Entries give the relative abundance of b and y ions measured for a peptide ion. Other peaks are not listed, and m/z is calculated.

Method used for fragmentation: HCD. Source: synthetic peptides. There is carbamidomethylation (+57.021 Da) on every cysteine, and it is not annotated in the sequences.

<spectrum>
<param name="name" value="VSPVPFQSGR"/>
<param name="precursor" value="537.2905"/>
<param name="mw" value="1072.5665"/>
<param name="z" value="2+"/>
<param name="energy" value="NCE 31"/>
<peak_list>
<pt mz="175.119" intensity="0.04" annotation="y1+"/>
<pt mz="187.108" intensity="0.06" annotation="b2+"/>
<pt mz="232.140" intensity="0.01" annotation="y2+"/>
<pt mz="284.160" intensity="0.05" annotation="b3+"/>
<pt mz="319.172" intensity="0.02" annotation="y3+"/>
<pt mz="346.180" intensity="0.32" annotation="y6++"/>
<pt mz="383.229" intensity="0.02" annotation="b4+"/>
<pt mz="395.714" intensity="0.02" annotation="y7++"/>
<pt mz="444.240" intensity="0.05" annotation="y8++"/>
<pt mz="447.231" intensity="0.03" annotation="y4+"/>
<pt mz="487.756" intensity="0.03" annotation="y9++"/>
<pt mz="594.299" intensity="0.05" annotation="y5+"/>
<pt mz="691.352" intensity="1.00" annotation="y6+"/>
<pt mz="790.421" intensity="0.04" annotation="y7+"/>
<pt mz="887.473" intensity="0.20" annotation="y8+"/>
<pt mz="974.505" intensity="0.02" annotation="y9+"/>
</peak_list>
</spectrum>

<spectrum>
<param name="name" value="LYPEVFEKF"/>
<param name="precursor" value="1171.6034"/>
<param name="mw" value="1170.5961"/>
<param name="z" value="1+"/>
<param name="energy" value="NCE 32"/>
<peak_list>
<pt mz="277.155" intensity="0.17" annotation="b2+"/>
<pt mz="294.181" intensity="0.32" annotation="y2+"/>
<pt mz="423.224" intensity="0.15" annotation="y3+"/>
<pt mz="503.250" intensity="0.15" annotation="b4+"/>
<pt mz="570.292" intensity="0.47" annotation="y4+"/>
<pt mz="669.361" intensity="0.23" annotation="y5+"/>
<pt mz="749.387" intensity="0.17" annotation="b6+"/>
<pt mz="878.429" intensity="0.11" annotation="b7+"/>
<pt mz="895.456" intensity="1.00" annotation="y7+"/>
<pt mz="1058.519" intensity="0.08" annotation="y8+"/>
</peak_list>
</spectrum>

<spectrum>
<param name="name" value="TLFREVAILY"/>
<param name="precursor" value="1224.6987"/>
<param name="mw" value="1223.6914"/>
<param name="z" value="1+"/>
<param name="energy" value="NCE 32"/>
<peak_list>
<pt mz="215.139" intensity="0.62" annotation="b2+"/>
<pt mz="518.309" intensity="1.00" annotation="b4+"/>
<pt mz="647.351" intensity="0.49" annotation="b5+"/>
<pt mz="817.457" intensity="0.50" annotation="b7+"/>
<pt mz="930.541" intensity="0.61" annotation="b8+"/>
<pt mz="1043.625" intensity="0.40" annotation="b9+"/>
</peak_list>
</spectrum>

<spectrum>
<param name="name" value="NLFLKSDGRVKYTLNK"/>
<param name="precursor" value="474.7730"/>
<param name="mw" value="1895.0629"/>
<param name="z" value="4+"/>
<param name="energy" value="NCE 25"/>
<peak_list>
<pt mz="147.113" intensity="0.04" annotation="y1+"/>
<pt mz="228.134" intensity="0.09" annotation="b2+"/>
<pt mz="261.156" intensity="0.04" annotation="y2+"/>
<pt mz="319.679" intensity="0.01" annotation="y5++"/>
<pt mz="360.217" intensity="0.21" annotation="y9+++"/>
<pt mz="374.240" intensity="0.01" annotation="y3+"/>
<pt mz="375.203" intensity="0.03" annotation="b3+"/>
<pt mz="398.559" intensity="0.01" annotation="y10+++"/>
<pt mz="427.570" intensity="0.05" annotation="y11+++"/>
<pt mz="470.268" intensity="0.09" annotation="y12+++"/>
<pt mz="474.602" intensity="0.12" annotation="b12+++"/>
<pt mz="488.287" intensity="0.01" annotation="b4+"/>
<pt mz="507.963" intensity="0.14" annotation="y13+++"/>
<pt mz="539.822" intensity="0.11" annotation="y9++"/>
<pt mz="556.986" intensity="1.00" annotation="y14+++"/>
<pt mz="583.993" intensity="0.05" annotation="b15+++"/>
<pt mz="594.681" intensity="0.21" annotation="y15+++"/>
<pt mz="597.336" intensity="0.03" annotation="y10++"/>
<pt mz="629.867" intensity="0.01" annotation="b11++"/>
<pt mz="638.351" intensity="0.01" annotation="y5+"/>
<pt mz="640.852" intensity="0.12" annotation="y11++"/>
<pt mz="704.899" intensity="0.10" annotation="y12++"/>
<pt mz="761.441" intensity="0.02" annotation="y13++"/>
<pt mz="766.446" intensity="0.02" annotation="y6+"/>
<pt mz="818.441" intensity="0.02" annotation="b7+"/>
</peak_list>
</spectrum>

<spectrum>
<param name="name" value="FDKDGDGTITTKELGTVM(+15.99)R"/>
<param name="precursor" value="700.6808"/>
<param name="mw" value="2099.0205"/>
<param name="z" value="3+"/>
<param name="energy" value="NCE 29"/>
<peak_list>
<pt mz="175.119" intensity="0.27" annotation="y1+"/>
<pt mz="263.103" intensity="0.19" annotation="b2+"/>
<pt mz="322.154" intensity="0.05" annotation="y2+"/>
<pt mz="391.198" intensity="0.07" annotation="b3+"/>
<pt mz="421.223" intensity="0.04" annotation="y3+"/>
<pt mz="475.260" intensity="0.22" annotation="y8++"/>
<pt mz="506.225" intensity="0.25" annotation="b4+"/>
<pt mz="522.270" intensity="0.11" annotation="y4+"/>
<pt mz="525.784" intensity="0.06" annotation="y9++"/>
<pt mz="563.246" intensity="0.05" annotation="b5+"/>
<pt mz="576.308" intensity="0.16" annotation="y10++"/>
<pt mz="579.292" intensity="0.67" annotation="y5+"/>
<pt mz="640.312" intensity="0.05" annotation="b12++"/>
<pt mz="678.273" intensity="0.15" annotation="b6+"/>
<pt mz="683.374" intensity="0.05" annotation="y12++"/>
<pt mz="692.376" intensity="0.72" annotation="y6+"/>
<pt mz="704.833" intensity="0.27" annotation="b13++"/>
<pt mz="711.885" intensity="0.28" annotation="y13++"/>
<pt mz="761.375" intensity="0.19" annotation="b14++"/>
<pt mz="769.398" intensity="0.15" annotation="y14++"/>
<pt mz="797.909" intensity="0.51" annotation="y15++"/>
<pt mz="821.419" intensity="0.68" annotation="y7+"/>
<pt mz="836.342" intensity="0.20" annotation="b8+"/>
<pt mz="855.422" intensity="1.00" annotation="y16++"/>
<pt mz="919.470" intensity="0.24" annotation="y17++"/>
<pt mz="976.983" intensity="0.13" annotation="y18++"/>
<pt mz="1151.609" intensity="0.21" annotation="y10+"/>
</peak_list>
</spectrum>

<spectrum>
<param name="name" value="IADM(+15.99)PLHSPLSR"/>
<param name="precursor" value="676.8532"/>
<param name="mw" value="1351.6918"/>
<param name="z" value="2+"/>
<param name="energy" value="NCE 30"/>
<peak_list>
<pt mz="175.119" intensity="0.11" annotation="y1+"/>
<pt mz="185.128" intensity="0.13" annotation="b2+"/>
<pt mz="262.151" intensity="0.03" annotation="y2+"/>
<pt mz="300.155" intensity="0.34" annotation="b3+"/>
<pt mz="348.693" intensity="0.05" annotation="y6++"/>
<pt mz="447.191" intensity="0.13" annotation="b4+"/>
<pt mz="453.761" intensity="0.32" annotation="y8++"/>
<pt mz="472.288" intensity="0.25" annotation="y4+"/>
<pt mz="527.279" intensity="0.35" annotation="y9++"/>
<pt mz="559.320" intensity="0.46" annotation="y5+"/>
<pt mz="584.793" intensity="0.29" annotation="y10++"/>
<pt mz="620.311" intensity="0.41" annotation="y11++"/>
<pt mz="696.379" intensity="0.49" annotation="y6+"/>
<pt mz="794.387" intensity="0.08" annotation="b7+"/>
<pt mz="809.463" intensity="0.08" annotation="y7+"/>
<pt mz="881.419" intensity="0.04" annotation="b8+"/>
<pt mz="906.516" intensity="1.00" annotation="y8+"/>
<pt mz="1168.578" intensity="0.04" annotation="y10+"/>
</peak_list>
</spectrum>

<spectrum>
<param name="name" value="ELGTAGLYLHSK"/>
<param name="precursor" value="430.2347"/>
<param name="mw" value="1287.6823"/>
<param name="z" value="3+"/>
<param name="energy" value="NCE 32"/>
<peak_list>
<pt mz="147.113" intensity="0.10" annotation="y1+"/>
<pt mz="186.106" intensity="0.02" annotation="y3++"/>
<pt mz="234.145" intensity="0.37" annotation="y2+"/>
<pt mz="242.648" intensity="0.03" annotation="y4++"/>
<pt mz="243.134" intensity="0.04" annotation="b2+"/>
<pt mz="300.155" intensity="0.01" annotation="b3+"/>
<pt mz="324.179" intensity="0.16" annotation="y5++"/>
<pt mz="371.204" intensity="0.77" annotation="y3+"/>
<pt mz="380.721" intensity="0.13" annotation="y6++"/>
<pt mz="409.232" intensity="0.31" annotation="y7++"/>
<pt mz="444.751" intensity="0.26" annotation="y8++"/>
<pt mz="484.288" intensity="0.52" annotation="y4+"/>
<pt mz="495.274" intensity="0.05" annotation="y9++"/>
<pt mz="523.785" intensity="0.04" annotation="y10++"/>
<pt mz="529.262" intensity="0.02" annotation="b6+"/>
<pt mz="647.351" intensity="1.00" annotation="y5+"/>
<pt mz="760.435" intensity="0.20" annotation="y6+"/>
<pt mz="817.457" intensity="0.56" annotation="y7+"/>
<pt mz="888.494" intensity="0.27" annotation="y8+"/>
<pt mz="1046.563" intensity="0.01" annotation="y10+"/>
</peak_list>
</spectrum>

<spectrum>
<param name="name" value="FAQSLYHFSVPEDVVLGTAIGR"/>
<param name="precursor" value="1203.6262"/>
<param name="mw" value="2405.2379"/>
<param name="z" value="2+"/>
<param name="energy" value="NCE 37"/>
<peak_list>
<pt mz="175.119" intensity="0.16" annotation="y1+"/>
<pt mz="219.113" intensity="0.12" annotation="b2+"/>
<pt mz="232.140" intensity="0.09" annotation="y2+"/>
<pt mz="345.224" intensity="0.04" annotation="y3+"/>
<pt mz="347.171" intensity="0.21" annotation="b3+"/>
<pt mz="416.262" intensity="0.07" annotation="y4+"/>
<pt mz="434.203" intensity="0.16" annotation="b4+"/>
<pt mz="517.309" intensity="0.05" annotation="y5+"/>
<pt mz="547.287" intensity="0.07" annotation="b5+"/>
<pt mz="574.331" intensity="0.19" annotation="y6+"/>
<pt mz="687.415" intensity="0.11" annotation="y7+"/>
<pt mz="710.351" intensity="0.06" annotation="b6+"/>
<pt mz="761.354" intensity="0.02" annotation="b13++"/>
<pt mz="786.483" intensity="0.10" annotation="y8+"/>
<pt mz="847.410" intensity="0.17" annotation="b7+"/>
<pt mz="885.552" intensity="0.61" annotation="y9+"/>
<pt mz="994.478" intensity="0.11" annotation="b8+"/>
<pt mz="1000.579" intensity="0.12" annotation="y10+"/>
<pt mz="1081.510" intensity="0.06" annotation="b9+"/>
<pt mz="1129.621" intensity="0.05" annotation="y11+"/>
<pt mz="1180.579" intensity="0.05" annotation="b10+"/>
<pt mz="1226.674" intensity="1.00" annotation="y12+"/>
<pt mz="1325.742" intensity="0.16" annotation="y13+"/>
<pt mz="1412.774" intensity="0.47" annotation="y14+"/>
<pt mz="1559.843" intensity="0.38" annotation="y15+"/>
<pt mz="1696.902" intensity="0.18" annotation="y16+"/>
<pt mz="1859.965" intensity="0.04" annotation="y17+"/>
</peak_list>
</spectrum>

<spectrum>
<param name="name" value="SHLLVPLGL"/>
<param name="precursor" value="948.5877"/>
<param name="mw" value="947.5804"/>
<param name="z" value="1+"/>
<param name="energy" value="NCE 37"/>
<peak_list>
<pt mz="225.098" intensity="0.61" annotation="b2+"/>
<pt mz="302.207" intensity="0.02" annotation="y3+"/>
<pt mz="338.182" intensity="1.00" annotation="b3+"/>
<pt mz="399.260" intensity="0.05" annotation="y4+"/>
<pt mz="451.266" intensity="0.26" annotation="b4+"/>
<pt mz="498.329" intensity="0.01" annotation="y5+"/>
<pt mz="550.335" intensity="0.04" annotation="b5+"/>
</peak_list>
</spectrum>

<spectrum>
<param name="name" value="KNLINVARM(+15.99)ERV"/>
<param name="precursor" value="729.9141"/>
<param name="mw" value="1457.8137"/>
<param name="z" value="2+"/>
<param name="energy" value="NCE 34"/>
<peak_list>
<pt mz="118.086" intensity="0.12" annotation="y1+"/>
<pt mz="243.145" intensity="0.52" annotation="b2+"/>
<pt mz="274.187" intensity="1.00" annotation="y2+"/>
<pt mz="356.229" intensity="0.76" annotation="b3+"/>
<pt mz="403.230" intensity="0.36" annotation="y3+"/>
<pt mz="469.313" intensity="0.38" annotation="b4+"/>
<pt mz="552.303" intensity="0.12" annotation="y9++"/>
<pt mz="583.356" intensity="0.15" annotation="b5+"/>
<pt mz="665.867" intensity="0.13" annotation="y11++"/>
<pt mz="671.375" intensity="0.89" annotation="b11++"/>
<pt mz="682.425" intensity="0.20" annotation="b6+"/>
<pt mz="753.462" intensity="0.13" annotation="b7+"/>
<pt mz="1185.641" intensity="0.16" annotation="b10+"/>
</peak_list>
</spectrum>

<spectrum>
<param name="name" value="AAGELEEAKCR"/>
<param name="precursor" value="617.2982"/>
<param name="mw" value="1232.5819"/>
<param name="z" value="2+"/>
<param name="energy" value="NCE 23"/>
<peak_list>
<pt mz="175.119" intensity="0.10" annotation="y1+"/>
<pt mz="200.103" intensity="0.09" annotation="b3+"/>
<pt mz="329.146" intensity="0.31" annotation="b4+"/>
<pt mz="335.150" intensity="0.22" annotation="y2+"/>
<pt mz="453.229" intensity="0.14" annotation="y7++"/>
<pt mz="463.245" intensity="0.11" annotation="y3+"/>
<pt mz="534.282" intensity="0.21" annotation="y4+"/>
<pt mz="546.261" intensity="1.00" annotation="y9++"/>
<pt mz="571.272" intensity="0.10" annotation="b6+"/>
<pt mz="581.780" intensity="0.35" annotation="y10++"/>
<pt mz="663.324" intensity="0.38" annotation="y5+"/>
<pt mz="792.367" intensity="0.63" annotation="y6+"/>
<pt mz="905.451" intensity="0.40" annotation="y7+"/>
</peak_list>
</spectrum>